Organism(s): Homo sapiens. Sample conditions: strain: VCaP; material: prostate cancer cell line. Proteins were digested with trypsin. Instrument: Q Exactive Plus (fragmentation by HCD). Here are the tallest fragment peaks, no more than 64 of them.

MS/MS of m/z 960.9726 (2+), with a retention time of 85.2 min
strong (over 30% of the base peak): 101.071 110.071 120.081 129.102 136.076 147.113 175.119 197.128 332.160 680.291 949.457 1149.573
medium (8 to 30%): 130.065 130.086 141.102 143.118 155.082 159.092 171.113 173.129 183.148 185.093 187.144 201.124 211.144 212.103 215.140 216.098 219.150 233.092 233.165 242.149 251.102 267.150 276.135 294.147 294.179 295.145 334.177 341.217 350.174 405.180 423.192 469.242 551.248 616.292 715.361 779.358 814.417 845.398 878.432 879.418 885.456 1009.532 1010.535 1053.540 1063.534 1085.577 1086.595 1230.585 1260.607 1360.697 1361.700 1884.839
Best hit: YSVFFQSLAVVEQEM[Oxidation]K [very strong]
Mods: oxidation on M15
Molecular formula: C88H133N19O27S
Theoretical neutral mass: 1919.9339 Da
Mass error: -1.7 ppm
Share of listed intensity explained: 61%
Cleavages seen: 11 of 15
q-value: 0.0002
Source protein: 26S proteasome non-ATPase regulatory subunit 6 (PSMD6, Q15008)
Location: 268-283
Species: Homo sapiens
Measured neutral mass: 1919.931 Da
Peak labels: Imm-Q 101.071; Imm-F 120.081; y1-H2O 129.102; y1-NH3 130.086; Imm-Y 136.076; internal AV-CO 143.118; y1 147.113; internal AV 171.113; internal SL-CO 173.129; internal SL 201.124; internal QS 216.098; b2-H2O 233.092; b2 251.102; internal FF-CO 267.150; y2-H2O 276.135; y2 294.147; internal FF 295.145; b3-H2O 332.160; internal SVF 334.177; b3 350.174; y3-H2O 405.180; y3 423.192; y4 551.248; y5-CH4SO 616.292; y5 680.291; y6-CH4SO 715.361; y6 779.358; y7 878.432; y8 949.457; y10-CH4SO 1085.577; y10 1149.573; y11-NH3 1260.607